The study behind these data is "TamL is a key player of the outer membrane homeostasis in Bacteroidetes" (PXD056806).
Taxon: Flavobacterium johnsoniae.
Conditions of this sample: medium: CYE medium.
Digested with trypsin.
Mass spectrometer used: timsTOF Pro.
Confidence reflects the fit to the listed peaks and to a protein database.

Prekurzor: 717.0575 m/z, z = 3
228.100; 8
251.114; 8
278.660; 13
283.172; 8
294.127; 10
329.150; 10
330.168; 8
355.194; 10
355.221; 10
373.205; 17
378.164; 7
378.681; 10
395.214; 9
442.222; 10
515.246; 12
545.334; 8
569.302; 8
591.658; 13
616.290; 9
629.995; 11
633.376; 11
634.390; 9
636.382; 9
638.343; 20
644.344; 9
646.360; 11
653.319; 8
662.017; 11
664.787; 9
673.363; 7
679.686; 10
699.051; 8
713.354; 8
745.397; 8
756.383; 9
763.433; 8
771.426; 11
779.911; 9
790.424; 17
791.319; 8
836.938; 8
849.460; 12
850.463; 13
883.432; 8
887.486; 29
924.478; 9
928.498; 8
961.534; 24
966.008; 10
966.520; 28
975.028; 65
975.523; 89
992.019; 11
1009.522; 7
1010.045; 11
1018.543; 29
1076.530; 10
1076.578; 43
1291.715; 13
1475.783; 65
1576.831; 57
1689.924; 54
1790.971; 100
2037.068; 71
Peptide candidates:
1) LSGTTLTGQTIDLSQFNKPK | strong
Mods: none | Elemental formula: C94H157N25O32 | Matched intensity: 52% | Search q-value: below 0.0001 | Protein match: Translation initiation factor IF-2 (infB, A5FJF9) | Residues: 213-232 | Organism: Flavobacterium johnsoniae | Observed mass: 2148.151 Da | Stretches of unproven order: G3-T4, G8-I11, D12-Q15, F16-K20
Annotation: 330.168 [internal TID]; 633.376 [y5]; 779.911 [y14-H2O++]; 887.486 [y16-NH3++]; 966.008 [y18-H2O++]; 966.520 [y18-NH3++]; 975.028 [y18++]; 975.523 [y18++ 13C]; 1009.522 [y19-H2O++]; 1018.543 [y19++]; 1076.578 [y9]; 1475.783 [y13]; 1576.831 [y14]; 1689.924 [y15]; 1790.971 [y16]